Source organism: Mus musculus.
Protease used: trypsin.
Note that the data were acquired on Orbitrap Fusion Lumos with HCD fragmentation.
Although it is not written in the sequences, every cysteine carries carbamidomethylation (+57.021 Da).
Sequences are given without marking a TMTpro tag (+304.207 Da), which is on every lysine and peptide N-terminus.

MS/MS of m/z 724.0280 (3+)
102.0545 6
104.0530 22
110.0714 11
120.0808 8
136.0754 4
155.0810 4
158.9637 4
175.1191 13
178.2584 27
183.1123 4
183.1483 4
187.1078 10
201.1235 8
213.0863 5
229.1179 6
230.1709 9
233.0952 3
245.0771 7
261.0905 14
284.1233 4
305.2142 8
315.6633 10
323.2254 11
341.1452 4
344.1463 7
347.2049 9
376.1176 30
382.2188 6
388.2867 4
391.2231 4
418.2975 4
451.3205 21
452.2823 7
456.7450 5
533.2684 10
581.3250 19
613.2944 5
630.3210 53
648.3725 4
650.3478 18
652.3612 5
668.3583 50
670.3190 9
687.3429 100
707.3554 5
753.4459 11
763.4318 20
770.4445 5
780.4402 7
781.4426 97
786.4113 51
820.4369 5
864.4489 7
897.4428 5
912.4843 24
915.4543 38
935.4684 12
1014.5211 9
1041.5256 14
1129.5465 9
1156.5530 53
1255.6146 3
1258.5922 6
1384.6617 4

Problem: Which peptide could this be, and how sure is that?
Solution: FESIMEDVEVGPGETAR
Probability: 0.99

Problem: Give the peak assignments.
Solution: y(1) (175.12) | y(3) (347.20) | y(5) (533.27) | y(6) (630.32) | y(6)++ (315.66) | y(7) (687.34) | y(8) (786.41) | y(9) (915.45) | y(10) (1014.52) | y(11) (1129.55) | y(12) (1258.59) | b(1) (452.28) | b(2) (581.33) | b(3) (668.36) | b(4) (781.44) | b(5) (912.48) | b(6) (1041.53) | b(7) (1156.55) | b(8) (1255.61) | b(9) (1384.66) | y(6)-NH3 (613.29) | y(7)-NH3 (670.32) | y(9)-H2O (897.44) | b(3)-H2O (650.35) | b(4)-H2O (763.43) | a(4) (753.45) | internal GP (155.08) | internal SI-H2O (183.11) | internal SI (201.12) | internal VE (229.12) | internal ME-CO (233.10) | internal ED (245.08) | internal ME (261.09) | internal PGE (284.12) | internal GPGE (341.15) | internal EDV (344.15) | internal MED (376.12) | E immonium (102.05) | M immonium (104.05) | F immonium (120.08) | intact tag (305.21)

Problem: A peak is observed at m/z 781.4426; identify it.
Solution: The ion b(4) accounts for m/z 781.4426: the first 4 residues (FESI), charge 1+.

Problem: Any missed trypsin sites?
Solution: No missed sites.

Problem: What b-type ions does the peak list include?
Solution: b1, b2, b3, b4, b5, b6, b7, b8 and b9.